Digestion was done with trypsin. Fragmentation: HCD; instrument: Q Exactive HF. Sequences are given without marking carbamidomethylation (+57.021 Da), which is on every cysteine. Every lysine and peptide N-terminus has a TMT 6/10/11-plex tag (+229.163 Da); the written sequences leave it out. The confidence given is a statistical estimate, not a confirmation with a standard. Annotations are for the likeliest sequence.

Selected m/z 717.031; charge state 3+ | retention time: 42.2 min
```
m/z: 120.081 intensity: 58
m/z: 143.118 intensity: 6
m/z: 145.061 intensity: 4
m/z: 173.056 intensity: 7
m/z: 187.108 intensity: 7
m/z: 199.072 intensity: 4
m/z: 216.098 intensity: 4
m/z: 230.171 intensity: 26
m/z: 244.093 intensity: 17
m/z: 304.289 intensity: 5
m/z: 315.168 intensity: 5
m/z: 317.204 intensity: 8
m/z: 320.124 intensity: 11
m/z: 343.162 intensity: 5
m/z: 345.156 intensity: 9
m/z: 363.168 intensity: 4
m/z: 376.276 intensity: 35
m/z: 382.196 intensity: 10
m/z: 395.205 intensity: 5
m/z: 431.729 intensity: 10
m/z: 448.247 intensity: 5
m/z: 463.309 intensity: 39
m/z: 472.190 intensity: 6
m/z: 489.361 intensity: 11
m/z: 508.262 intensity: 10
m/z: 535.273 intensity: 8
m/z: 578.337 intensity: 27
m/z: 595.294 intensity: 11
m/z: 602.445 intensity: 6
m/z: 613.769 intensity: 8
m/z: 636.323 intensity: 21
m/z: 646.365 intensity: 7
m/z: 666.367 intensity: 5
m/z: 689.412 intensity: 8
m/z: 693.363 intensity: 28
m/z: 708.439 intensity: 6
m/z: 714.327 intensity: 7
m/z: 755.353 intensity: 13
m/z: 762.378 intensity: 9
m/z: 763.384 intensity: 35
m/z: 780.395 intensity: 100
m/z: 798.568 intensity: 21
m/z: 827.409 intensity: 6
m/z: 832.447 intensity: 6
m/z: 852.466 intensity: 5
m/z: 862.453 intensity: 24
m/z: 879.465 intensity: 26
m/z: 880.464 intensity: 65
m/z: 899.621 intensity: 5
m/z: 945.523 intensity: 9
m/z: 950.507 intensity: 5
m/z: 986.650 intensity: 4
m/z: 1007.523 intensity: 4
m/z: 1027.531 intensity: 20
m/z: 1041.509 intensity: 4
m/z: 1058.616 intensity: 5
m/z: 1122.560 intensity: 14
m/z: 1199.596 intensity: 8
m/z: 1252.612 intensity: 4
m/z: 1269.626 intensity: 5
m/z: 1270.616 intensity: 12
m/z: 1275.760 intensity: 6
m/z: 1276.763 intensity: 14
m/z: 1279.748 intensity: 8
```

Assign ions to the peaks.
ion	m/z
y1	376.28
y2	463.31
y3	578.34
y4	693.36
y5	780.40
y6	879.47
y7	950.51
y8	1007.52
y9	1122.56
y10	1269.63
b2	508.26
b3	595.29
b6	880.46
b7	1027.53
b10	1270.62
y5-H2O	762.38
b5-H2O	763.38
b6-H2O	862.45
b10-H2O	1252.61
a6	852.47
internal-N[Deamidated]G-CO	145.06
internal-N[Deamidated]G	173.06
internal-SV	187.11
internal-N[Deamidated]GA	244.09
internal-GAVS	315.17
internal-FN[Deamidated]G	320.12
internal-N[Deamidated]GAV	343.16
imm. F	120.08
intact tag	230.17

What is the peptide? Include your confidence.
YDSVSVFN[Deamidated]GAVSDDSK
Confidence: 98%

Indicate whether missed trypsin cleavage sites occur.
Missed cleavages: none.

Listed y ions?
y1, y2, y3, y4, y5, y6, y7, y8, y9 and y10.

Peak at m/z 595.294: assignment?
m/z: 595.294 | Ion: b3 | Description: the first 3 residues (YDS), charge 1+